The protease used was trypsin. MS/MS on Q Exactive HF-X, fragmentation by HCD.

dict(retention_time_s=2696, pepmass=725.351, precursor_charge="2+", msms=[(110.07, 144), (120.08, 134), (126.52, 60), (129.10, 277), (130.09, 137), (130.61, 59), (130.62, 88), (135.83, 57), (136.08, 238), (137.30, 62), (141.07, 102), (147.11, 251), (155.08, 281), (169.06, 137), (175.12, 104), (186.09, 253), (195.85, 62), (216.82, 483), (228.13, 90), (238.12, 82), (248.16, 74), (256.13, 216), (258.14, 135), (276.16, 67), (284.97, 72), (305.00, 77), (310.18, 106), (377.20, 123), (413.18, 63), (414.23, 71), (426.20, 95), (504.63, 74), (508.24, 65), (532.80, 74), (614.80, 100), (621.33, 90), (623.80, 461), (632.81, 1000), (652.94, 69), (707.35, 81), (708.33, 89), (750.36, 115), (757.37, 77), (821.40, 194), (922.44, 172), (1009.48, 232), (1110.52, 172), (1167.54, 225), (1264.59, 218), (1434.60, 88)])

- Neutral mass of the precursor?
  1448.687 Da, found by subtracting 1.00728 from the m/z and multiplying the difference by 2.

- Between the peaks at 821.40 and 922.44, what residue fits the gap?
  The observed gap, 101.04, agrees with the residue mass of threonine (T), 101.05.

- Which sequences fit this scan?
  ANPGTSTAELMTEK, confident

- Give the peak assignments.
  {"y1": 147.11, "y2": 276.16, "y3": 377.20, "y4": 508.24, "y5": 621.33, "y6": 750.36, "y7": 821.40, "y8": 922.44, "y9": 1009.48, "y10": 1110.52, "y11": 1167.54, "y12": 1264.59, "y12 2+": 632.81, "b2": 186.09, "y1-H2O": 129.10, "y1-NH3": 130.09, "y2-H2O": 258.14, "y12-H2O 2+": 623.80, "b2-NH3": 169.06, "internal PG": 155.08, "internal PGT-H2O": 238.12, "internal PGT": 256.13}

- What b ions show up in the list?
  b2.

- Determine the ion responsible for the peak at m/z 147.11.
  Ion: y1. m/z: 147.11. Corresponds to the last residue (K), charge 1+.

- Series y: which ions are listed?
  y1, y2, y3, y4, y5, y6, y7, y8, y9, y10, y11 and y12.

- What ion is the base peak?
  The signal at m/z 632.81 is annotated y12 2+: the last 12 residues (PGTSTAELMTEK), charge 2+.